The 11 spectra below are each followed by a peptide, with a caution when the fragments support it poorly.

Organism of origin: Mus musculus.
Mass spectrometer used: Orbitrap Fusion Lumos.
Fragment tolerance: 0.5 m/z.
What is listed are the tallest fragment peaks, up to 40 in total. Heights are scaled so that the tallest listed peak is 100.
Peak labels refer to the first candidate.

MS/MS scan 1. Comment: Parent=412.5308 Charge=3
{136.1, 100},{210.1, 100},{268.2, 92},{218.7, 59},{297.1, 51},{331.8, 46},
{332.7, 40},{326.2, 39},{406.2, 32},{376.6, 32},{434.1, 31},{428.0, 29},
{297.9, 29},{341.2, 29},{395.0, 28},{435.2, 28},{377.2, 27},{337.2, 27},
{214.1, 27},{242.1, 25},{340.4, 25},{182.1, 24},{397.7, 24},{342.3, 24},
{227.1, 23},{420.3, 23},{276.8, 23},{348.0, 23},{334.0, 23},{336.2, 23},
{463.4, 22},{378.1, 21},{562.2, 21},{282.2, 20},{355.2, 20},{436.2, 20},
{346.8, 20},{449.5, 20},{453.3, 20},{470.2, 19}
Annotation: 326.2: y6++ | 470.2: y9++ | 395.0: b3 | 434.1: b8++ | 297.1: b3-H3PO4 | 406.2: parent-H2O+++
Match: QS(ph)VSCPALPPR at M+1 - 0.50; alternatively QSVS(ph)CPALPPR at M+1 - 0.10; alternatively none of these - 0.40

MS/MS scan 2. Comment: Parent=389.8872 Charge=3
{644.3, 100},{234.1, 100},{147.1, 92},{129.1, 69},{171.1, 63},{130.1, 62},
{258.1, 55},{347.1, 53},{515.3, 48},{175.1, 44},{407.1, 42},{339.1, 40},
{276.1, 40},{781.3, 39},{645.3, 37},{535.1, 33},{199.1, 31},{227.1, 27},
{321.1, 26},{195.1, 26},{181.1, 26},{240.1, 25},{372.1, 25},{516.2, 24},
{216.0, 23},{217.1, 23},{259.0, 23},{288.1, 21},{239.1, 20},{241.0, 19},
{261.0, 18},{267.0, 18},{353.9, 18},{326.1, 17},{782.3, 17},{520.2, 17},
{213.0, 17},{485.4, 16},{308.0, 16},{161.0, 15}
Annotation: none
Match: none found

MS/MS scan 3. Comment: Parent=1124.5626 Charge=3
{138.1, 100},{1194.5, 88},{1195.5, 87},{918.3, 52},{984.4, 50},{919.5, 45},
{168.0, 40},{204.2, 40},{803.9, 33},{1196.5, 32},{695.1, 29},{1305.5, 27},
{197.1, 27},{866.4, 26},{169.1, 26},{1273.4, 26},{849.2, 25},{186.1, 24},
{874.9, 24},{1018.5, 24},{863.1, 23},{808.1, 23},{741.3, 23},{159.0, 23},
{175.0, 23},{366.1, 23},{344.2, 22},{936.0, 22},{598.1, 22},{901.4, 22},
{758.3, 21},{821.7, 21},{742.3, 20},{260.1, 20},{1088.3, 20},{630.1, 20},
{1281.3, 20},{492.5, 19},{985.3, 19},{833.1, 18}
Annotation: none
Match: unassigned

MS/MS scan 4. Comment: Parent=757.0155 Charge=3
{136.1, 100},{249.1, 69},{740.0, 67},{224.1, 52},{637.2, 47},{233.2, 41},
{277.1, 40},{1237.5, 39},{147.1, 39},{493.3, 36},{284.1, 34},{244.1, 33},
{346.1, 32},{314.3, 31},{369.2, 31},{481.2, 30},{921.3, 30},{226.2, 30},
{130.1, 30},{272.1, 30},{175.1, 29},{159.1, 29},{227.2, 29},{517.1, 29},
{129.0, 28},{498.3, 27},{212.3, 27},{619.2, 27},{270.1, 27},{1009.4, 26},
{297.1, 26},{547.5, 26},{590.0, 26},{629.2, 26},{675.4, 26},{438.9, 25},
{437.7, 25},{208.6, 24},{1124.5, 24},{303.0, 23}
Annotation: none
Match: unknown

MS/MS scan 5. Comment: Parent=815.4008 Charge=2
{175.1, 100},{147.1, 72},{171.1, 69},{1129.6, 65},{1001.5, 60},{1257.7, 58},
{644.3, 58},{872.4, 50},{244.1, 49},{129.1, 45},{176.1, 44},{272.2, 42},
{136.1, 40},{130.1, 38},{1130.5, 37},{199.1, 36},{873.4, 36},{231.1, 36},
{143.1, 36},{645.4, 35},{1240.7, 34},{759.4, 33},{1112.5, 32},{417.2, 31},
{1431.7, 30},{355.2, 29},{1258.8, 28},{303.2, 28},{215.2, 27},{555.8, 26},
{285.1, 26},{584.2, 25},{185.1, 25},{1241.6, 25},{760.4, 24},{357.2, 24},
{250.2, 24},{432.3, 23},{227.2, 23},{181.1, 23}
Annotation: 175.1: y1 | 272.2: y2 | 759.4: y5 | 872.4: y6 | 1001.5: y7 | 1130.5: y8 | 873.4: y6 M+1
Match: QKELEEIY(ph)MLPR at M+1 - 0.99

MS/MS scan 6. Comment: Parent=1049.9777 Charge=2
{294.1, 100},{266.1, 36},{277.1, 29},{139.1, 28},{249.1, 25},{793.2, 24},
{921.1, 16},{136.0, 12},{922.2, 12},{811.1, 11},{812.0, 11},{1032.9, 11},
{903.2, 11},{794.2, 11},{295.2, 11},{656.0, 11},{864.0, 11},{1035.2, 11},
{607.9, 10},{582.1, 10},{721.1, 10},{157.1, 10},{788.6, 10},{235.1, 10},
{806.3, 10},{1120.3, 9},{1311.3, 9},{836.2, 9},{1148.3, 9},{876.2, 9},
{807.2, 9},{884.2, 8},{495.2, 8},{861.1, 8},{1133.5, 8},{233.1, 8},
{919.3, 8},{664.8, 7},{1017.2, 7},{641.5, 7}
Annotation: none
Match: unknown

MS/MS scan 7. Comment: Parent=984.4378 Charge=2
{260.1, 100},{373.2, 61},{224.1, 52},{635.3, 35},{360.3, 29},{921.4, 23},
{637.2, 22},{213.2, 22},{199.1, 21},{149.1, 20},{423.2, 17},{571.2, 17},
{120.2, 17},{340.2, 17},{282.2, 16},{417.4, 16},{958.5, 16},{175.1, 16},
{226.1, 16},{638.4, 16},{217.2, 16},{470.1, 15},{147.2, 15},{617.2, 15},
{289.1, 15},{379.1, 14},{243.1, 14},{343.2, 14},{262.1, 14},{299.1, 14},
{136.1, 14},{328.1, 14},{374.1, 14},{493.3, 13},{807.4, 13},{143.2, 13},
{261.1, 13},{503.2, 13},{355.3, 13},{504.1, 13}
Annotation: 147.2: y1 | 260.1: y2 | 373.2: y3 | 807.4: y7 | 921.4: y8 | 355.3: b3 | 635.3: b5 | 243.1: y2-NH3 | 199.1: a2 | 617.2: y5 or b5-H2O | 374.1: y3 M+1
Match: LLKVT(ph)EDS(ph)NSCDEIIK at M+1 - 0.75; alternatively LLKVT(ph)EDSNS(ph)CDEIIK at M+1 - 0.15

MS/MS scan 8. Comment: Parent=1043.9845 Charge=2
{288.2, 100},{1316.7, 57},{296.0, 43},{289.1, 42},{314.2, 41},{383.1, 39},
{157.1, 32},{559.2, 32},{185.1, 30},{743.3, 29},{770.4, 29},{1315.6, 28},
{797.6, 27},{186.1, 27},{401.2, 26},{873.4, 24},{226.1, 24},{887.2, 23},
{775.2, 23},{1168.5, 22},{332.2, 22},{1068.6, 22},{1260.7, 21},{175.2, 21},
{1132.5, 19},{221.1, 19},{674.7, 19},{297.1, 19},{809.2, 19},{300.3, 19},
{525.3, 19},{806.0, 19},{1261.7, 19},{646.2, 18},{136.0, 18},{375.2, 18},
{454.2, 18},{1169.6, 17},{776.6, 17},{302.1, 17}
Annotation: none
Match: unidentified

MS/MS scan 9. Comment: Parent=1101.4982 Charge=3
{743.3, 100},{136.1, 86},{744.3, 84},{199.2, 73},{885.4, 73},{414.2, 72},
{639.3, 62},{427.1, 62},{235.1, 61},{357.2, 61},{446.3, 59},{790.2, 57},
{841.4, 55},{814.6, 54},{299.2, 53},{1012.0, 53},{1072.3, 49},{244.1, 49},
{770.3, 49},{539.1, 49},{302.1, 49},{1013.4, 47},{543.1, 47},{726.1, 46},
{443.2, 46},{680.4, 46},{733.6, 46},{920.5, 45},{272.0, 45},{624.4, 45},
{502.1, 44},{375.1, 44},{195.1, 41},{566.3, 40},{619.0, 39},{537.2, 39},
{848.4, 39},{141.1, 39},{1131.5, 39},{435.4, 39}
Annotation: none
Match: no peptide assigned

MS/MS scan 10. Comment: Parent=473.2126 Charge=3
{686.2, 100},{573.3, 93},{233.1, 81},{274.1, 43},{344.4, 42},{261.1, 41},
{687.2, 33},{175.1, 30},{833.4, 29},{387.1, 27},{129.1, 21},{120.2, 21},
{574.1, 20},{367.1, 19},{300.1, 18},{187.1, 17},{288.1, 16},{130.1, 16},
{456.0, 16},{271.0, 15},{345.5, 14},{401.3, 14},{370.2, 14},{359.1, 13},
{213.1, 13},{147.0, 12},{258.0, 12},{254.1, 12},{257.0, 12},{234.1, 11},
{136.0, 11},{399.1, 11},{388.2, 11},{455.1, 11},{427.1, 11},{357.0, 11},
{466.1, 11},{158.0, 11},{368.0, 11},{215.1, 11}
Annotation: 175.1: y1 | 274.1: y2 | 387.1: y3 | 466.1: y7++ | 158.0: y1-NH3 | 257.0: y2-NH3 | 370.2: y3-NH3 | 833.4: y7-H3PO4
Match: ASPSGSM(ox)ICT(ph)LVR - 0.95

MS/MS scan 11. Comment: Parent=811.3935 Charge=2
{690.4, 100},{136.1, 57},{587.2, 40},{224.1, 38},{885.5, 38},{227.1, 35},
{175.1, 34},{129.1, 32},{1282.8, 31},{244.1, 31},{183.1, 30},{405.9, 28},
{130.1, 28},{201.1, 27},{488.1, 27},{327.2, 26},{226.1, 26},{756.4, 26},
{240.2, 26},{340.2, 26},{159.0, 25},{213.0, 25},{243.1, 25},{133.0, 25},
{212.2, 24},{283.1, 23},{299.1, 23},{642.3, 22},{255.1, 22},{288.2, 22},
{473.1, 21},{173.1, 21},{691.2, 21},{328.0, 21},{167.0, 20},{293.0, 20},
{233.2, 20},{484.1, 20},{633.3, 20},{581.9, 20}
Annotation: none
Match: not identified